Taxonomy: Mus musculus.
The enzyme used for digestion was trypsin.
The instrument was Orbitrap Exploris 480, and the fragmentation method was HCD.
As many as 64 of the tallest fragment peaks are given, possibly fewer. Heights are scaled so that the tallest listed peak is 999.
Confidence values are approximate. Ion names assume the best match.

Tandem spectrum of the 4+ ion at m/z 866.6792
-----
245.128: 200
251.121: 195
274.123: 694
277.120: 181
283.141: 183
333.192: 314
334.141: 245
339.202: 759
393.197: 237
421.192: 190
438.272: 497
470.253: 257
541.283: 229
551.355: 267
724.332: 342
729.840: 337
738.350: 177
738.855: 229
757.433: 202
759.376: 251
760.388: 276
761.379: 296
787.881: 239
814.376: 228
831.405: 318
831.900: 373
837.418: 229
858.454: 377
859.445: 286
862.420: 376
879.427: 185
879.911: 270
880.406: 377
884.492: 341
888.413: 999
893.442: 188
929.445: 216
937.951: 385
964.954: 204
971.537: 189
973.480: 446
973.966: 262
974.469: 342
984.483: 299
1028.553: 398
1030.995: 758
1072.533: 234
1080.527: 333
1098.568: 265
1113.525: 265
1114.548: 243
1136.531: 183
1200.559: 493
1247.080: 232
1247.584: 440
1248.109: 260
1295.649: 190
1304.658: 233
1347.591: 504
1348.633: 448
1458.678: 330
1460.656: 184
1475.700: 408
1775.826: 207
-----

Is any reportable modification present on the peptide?
Negative.

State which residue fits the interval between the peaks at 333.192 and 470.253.
Observed difference: 137.061. Matching residue: histidine (H). Residue mass: 137.059.

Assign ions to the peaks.
* 245.128 = internal FP
* 274.123 = b3
* 277.120 = internal FE
* 333.192 = y2
* 334.141 = internal GFE
* 339.202 = internal PLQ
* 393.197 = a4
* 421.192 = b4
* 438.272 = internal PLQV
* 470.253 = y3
* 541.283 = y4
* 551.355 = internal PLQVL
* 729.840 = y12-17^2+
* 738.350 = y12^2+
* 738.855 = y12^2+ 13C
* 759.376 = b7
* 761.379 = y6
* 787.881 = y13^2+
* 831.405 = y14^2+
* 831.900 = y14^2+ 13C
* 858.454 = b8
* 862.420 = y7
* 879.427 = y15-18^2+
* 879.911 = y15-17^2+
* 880.406 = y15-17^2+ 13C
* 888.413 = y15^2+
* 929.445 = y16-17^2+
* 937.951 = y16^2+
* 964.954 = y17-17^2+
* 971.537 = b9
* 973.480 = y17^2+
* 1028.553 = b10
* 1030.995 = y18^2+
* 1080.527 = y19^2+
* 1113.525 = y9
* 1136.531 = y20-17^2+
* 1200.559 = y10
* 1247.080 = y22^2+
* 1247.584 = y22^2+ 13C
* 1304.658 = b12
* 1458.678 = y12-17
* 1475.700 = y12
* 1775.826 = y15

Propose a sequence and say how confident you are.
AAMFPLQVLGFEVDAVNSVQFSNHTGYAHWK
P(correct): 0.99

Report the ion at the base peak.
The peak at m/z 888.413 is y15^2+: the last 15 residues (NSVQFSNHTGYAHWK), charge 2+.

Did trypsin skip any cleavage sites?
No missed cleavages.

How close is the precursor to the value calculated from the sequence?
The deviation from the calculated m/z of 866.6778 is +1.7 ppm.

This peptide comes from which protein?
Pyridoxal kinase (Pdxk, Q8K183), residues 23 to 53.